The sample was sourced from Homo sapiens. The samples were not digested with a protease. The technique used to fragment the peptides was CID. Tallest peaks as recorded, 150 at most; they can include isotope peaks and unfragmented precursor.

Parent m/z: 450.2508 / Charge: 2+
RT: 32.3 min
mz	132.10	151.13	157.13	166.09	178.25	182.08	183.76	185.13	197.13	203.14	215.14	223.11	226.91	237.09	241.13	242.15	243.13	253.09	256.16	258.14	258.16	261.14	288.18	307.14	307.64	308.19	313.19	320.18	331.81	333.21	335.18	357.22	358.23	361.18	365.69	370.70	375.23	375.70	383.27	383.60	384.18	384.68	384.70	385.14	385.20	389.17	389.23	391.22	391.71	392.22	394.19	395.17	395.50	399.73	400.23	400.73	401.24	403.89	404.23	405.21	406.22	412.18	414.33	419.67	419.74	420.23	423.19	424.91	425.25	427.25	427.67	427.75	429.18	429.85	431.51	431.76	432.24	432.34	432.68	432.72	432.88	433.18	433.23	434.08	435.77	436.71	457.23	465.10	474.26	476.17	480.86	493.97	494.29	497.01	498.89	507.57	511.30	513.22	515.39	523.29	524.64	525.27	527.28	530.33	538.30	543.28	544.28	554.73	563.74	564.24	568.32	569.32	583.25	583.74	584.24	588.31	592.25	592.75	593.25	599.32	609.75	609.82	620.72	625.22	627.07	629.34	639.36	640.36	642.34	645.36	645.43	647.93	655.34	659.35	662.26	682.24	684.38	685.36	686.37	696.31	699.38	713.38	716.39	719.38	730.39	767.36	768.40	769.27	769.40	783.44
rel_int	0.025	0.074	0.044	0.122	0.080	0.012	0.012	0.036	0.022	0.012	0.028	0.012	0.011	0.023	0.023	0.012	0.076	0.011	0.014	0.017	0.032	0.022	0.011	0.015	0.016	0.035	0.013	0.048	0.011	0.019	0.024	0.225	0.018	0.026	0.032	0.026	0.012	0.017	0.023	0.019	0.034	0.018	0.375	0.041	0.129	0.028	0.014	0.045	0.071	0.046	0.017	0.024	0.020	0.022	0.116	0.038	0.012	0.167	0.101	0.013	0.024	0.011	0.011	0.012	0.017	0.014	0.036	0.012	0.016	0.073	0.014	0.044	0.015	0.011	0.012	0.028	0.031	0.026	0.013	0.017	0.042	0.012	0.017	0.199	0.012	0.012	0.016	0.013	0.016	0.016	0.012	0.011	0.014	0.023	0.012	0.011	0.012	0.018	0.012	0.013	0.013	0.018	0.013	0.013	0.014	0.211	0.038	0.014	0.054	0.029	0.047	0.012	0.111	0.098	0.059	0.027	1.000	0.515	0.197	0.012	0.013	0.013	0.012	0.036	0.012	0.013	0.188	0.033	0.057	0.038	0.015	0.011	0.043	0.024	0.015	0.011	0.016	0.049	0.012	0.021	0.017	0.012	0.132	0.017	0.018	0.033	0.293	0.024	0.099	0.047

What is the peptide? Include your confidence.
TRVPGGAEL - high

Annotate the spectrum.
y(1) 132.10
y(2) 261.14
y(6) 543.28
y(7) 642.34
b(2) 258.16
b(3) 357.22
b(5) 511.30
b(6) 568.32
b(7) 639.36
b(7)^2 320.18
b(8) 768.40
b(8)^2 384.70
y(2)-H2O 243.13
y(6)-H2O 525.27
b(2)-NH3 241.13
b(8)-H2O^2 375.70
internal PGGAE 412.18
b(3) M+1 358.23
b(8)^2 M+1 385.20
y(6) M+1 544.28
b(6) M+1 569.32
b(7) M+1 640.36
b(8) M+1 769.40

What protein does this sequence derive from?
Phosphatidylinositol-3,5-bisphosphate 3-phosphatase MTMR3 (MTMR3, Q13615), residues 670 to 678.

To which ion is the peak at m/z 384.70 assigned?
m/z 384.70 is assigned as b(8)^2, that is, the first 8 residues (TRVPGGAE), charge 2+.

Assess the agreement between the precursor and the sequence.
Error in ppm: -0.2 (calculated m/z 450.2509).